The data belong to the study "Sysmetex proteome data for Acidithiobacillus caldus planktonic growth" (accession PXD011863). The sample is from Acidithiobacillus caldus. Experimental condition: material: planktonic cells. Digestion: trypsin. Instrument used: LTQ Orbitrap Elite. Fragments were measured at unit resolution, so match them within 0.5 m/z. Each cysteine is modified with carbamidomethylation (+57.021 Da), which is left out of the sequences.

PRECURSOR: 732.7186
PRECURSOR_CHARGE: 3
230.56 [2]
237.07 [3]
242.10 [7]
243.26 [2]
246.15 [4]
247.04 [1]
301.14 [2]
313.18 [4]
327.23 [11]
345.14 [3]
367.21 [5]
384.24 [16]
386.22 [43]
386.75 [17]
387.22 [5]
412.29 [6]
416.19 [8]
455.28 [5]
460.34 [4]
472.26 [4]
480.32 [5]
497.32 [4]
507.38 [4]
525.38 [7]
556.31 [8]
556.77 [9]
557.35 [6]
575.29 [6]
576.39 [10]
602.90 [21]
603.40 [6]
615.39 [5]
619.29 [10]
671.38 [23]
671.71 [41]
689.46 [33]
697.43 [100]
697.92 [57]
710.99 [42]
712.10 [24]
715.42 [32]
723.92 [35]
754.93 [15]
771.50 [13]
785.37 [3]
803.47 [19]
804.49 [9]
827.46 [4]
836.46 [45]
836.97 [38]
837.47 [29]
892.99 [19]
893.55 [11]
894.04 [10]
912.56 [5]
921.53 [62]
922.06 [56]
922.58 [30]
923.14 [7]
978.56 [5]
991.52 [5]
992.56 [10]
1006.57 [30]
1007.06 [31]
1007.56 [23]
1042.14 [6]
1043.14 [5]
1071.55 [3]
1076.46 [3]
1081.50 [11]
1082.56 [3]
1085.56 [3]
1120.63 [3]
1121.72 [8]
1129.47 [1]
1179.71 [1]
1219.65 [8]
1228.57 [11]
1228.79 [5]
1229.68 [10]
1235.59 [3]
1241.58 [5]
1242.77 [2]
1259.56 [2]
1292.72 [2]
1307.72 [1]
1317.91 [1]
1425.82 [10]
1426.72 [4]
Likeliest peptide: LAGLGLYDGPQPKDPVDRER [0.99]
Modified residues: none; Formula: C96H154N28O31; Share of listed intensity explained: 40%; Backbone bonds with an ion: 12 of 19; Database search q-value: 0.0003; Observed mass: 2195.134 Da; Order not shown by the fragments: G9-Q11, P12-D14, P15-V16, R18-R20
Assignments:
y3	460.34
y4	575.29
y6	771.50
y6++	386.22
y9++	556.77
y12++	697.43
y13++	754.93
y14++	836.46
y15++	892.99
y16++	921.53
y18++	1006.57
y18+++	671.71
y19++	1042.14
b3	242.10
b5	412.29
b6	525.38
b8	803.47
b11	1085.56
b14	1425.82
b6-H2O	507.38
b8-H2O	785.37
a4	327.23
a5	384.24
b8 isotope	804.49
b14 isotope	1426.72